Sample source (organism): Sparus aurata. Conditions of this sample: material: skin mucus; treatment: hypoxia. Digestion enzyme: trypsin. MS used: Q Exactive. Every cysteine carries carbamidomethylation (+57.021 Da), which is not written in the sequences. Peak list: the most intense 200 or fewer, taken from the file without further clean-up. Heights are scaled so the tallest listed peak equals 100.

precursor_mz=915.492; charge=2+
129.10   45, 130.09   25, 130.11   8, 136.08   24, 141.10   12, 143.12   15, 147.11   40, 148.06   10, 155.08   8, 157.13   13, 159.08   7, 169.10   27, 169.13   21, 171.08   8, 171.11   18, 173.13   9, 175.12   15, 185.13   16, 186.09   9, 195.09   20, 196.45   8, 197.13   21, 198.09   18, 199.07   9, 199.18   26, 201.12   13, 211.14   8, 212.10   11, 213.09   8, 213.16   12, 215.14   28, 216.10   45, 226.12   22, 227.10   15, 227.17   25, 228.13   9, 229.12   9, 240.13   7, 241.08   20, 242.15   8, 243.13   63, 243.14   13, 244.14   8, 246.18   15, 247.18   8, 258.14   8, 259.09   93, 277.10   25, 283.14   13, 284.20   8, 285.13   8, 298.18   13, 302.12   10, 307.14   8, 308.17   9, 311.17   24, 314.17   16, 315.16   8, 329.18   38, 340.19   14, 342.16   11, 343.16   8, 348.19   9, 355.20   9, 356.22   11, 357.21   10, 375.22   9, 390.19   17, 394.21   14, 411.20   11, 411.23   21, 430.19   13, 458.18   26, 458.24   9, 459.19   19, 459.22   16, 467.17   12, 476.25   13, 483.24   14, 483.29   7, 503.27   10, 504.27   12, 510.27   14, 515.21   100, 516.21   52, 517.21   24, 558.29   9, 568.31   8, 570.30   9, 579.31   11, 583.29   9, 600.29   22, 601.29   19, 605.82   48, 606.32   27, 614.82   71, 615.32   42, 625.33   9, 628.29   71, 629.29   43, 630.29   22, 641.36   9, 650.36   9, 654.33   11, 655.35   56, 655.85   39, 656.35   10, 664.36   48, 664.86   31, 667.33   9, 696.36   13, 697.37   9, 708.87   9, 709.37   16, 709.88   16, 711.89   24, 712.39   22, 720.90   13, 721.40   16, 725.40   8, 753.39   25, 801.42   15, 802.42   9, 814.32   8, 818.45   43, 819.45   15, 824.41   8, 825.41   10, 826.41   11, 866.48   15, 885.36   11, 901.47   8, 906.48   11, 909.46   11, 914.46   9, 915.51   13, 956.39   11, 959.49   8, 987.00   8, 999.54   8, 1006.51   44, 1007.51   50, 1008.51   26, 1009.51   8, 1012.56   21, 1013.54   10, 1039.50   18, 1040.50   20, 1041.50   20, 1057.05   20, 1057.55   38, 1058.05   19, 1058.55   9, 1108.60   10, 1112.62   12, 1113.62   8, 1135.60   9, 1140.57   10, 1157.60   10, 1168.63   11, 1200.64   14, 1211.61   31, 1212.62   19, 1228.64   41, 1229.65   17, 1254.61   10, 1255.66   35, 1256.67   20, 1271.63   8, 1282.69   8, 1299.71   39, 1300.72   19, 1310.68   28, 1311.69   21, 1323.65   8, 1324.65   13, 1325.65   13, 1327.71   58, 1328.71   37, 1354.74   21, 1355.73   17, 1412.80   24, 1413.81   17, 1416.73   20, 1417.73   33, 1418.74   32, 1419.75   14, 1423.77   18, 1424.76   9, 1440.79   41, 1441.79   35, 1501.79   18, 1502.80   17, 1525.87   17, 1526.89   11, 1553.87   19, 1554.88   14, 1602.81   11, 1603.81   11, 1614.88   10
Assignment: QSLFVSRPGGGAAVLLEE 99%
Theoretical neutral mass: 1828.9683 Da; Explained intensity: 43%; Protein: N-acetylgalactosamine kinase (GALK2, A0A671VW61); Location: 446-463; Protein's organism: Sparus aurata; Stretches of unproven order: Q1-S2, P8-A12
Peak labels: 259.09 y2-H2O | 614.82 b13 2+ | 1327.71 b14 | 655.35 b14-H2O 2+ | 664.36 b14 2+ | 605.82 b13-H2O 2+ | 216.10 b2 | 818.45 b7 | 615.32 b13 2+ iso1 | 1440.79 b15 | 1228.64 b13 | 655.85 b14-H2O 2+ iso1 | 1299.71 a14 | 329.18 b3 | 1328.71 b14 iso1 | 1441.79 b15 iso1 | 1255.66 y13 | 1211.61 b13-NH3 | 664.86 b14 2+ iso1 | 1310.68 b14-NH3 | 606.32 b13-H2O 2+ iso1 | 277.10 y2 | 1412.80 a15 | 711.89 b15-H2O 2+ | 311.17 b3-H2O | 712.39 b15-H2O 2+ iso1 | 1354.74 y14 | 1311.69 b14-NH3 iso1 | 1256.67 y13 iso1 | 1300.72 a14 iso1 | 1212.62 b13-NH3 iso1 | 1553.87 b16 | 1501.79 y15 | 1423.77 b15-NH3 | 198.09 b2-H2O | 1229.65 b13 iso1 | 1502.80 y15 iso1 | 1355.73 y14 iso1 | 1413.81 a15 iso1 | 390.19 y3 | 1525.87 a16 | 721.40 b15 2+ iso1 | 459.22 b4-NH3 | 819.45 b7 iso1 | 1200.64 a13 | 1554.88 b16 iso1 | 720.90 b15 2+ | 476.25 b4 | 356.22 int LLE | 1526.89 a16 iso1 | 411.20 int PGGGAA | 579.31 b12 2+ | 1168.63 y12 | 212.10 int PGG | 906.48 precursor-H2O 2+ | 503.27 y4 | 1140.57 b12-NH3 | 1614.88 y16 | 148.06 y1 | 1157.60 b12 | 656.35 b14-H2O 2+ iso2 | 570.30 b12-H2O 2+ | 199.07 b2-NH3 | 558.29 b5-NH3 | 186.09 int GGA | 348.19 int SLF | 458.24 b4-H2O | 1424.76 b15-NH3 iso1 | 242.15 int AAV | 284.20 int AVL